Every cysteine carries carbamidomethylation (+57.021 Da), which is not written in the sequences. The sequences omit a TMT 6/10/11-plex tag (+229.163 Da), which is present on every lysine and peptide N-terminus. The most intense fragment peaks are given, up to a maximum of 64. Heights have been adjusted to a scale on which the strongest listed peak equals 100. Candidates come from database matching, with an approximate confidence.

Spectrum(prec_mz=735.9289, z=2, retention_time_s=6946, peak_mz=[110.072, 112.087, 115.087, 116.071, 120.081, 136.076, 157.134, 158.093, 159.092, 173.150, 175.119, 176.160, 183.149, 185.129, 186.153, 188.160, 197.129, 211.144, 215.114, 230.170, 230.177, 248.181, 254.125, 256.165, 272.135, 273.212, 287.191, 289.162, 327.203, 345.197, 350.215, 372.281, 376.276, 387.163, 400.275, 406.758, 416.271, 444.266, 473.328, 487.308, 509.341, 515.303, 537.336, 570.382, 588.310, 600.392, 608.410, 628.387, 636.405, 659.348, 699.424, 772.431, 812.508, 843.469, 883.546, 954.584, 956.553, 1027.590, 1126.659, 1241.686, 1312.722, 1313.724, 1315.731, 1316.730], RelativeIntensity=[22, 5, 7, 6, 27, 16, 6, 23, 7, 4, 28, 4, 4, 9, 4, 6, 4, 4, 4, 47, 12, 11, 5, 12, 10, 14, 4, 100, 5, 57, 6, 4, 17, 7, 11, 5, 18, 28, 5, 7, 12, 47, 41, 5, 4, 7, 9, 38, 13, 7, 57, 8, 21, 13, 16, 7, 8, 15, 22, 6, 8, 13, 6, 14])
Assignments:
| m/z | ion |
|---|---|
| 175.119 | y1 +R |
| 289.162 | y3 +GG |
| 588.310 | y6 +ALD |
| 659.348 | y7 +A |
| 772.431 | y8 +L |
| 843.469 | y9 +A |
| 956.553 | y10 +L |
| 1027.590 | y11 +A |
| 1126.659 | y12 +V |
| 345.197 | b1 +D |
| 444.266 | b2 +V |
| 515.303 | b3 +A |
| 628.387 | b4 +L |
| 699.424 | b5 +A |
| 812.508 | b6 +L |
| 883.546 | b7 +A |
| 954.584 | b8 +A |
| 158.093 | y1-NH3 |
| 215.114 | y2-NH3 |
| 272.135 | y3-NH3 |
| 387.163 | y4-NH3 |
| 416.271 | a2 |
| 487.308 | a3 |
| 600.392 | a4 |
| 157.134 | internal AL-CO |
| 185.129 | internal AL |
| 256.165 | internal ALA |
| 327.203 | internal ALAA |
| 112.087 | imm. R-NH3 |
| 230.170 | whole tag |
Peptide call: DVALALAALDGGR
Conf.: 0.99
Mods: only the fixed ones
Explained intensity: 65%
Cleavages seen: 10 of 12
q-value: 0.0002
Taxon: Homo sapiens
Order not shown by the fragments: L9-D10

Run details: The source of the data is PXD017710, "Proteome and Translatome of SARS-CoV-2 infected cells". This sample is of Homo sapiens origin. Recorded for this sample: run type: fraction series; material: cells; fraction: 5. Digestion protease: trypsin. The spectra come from Q Exactive HF, and fragmentation was by HCD.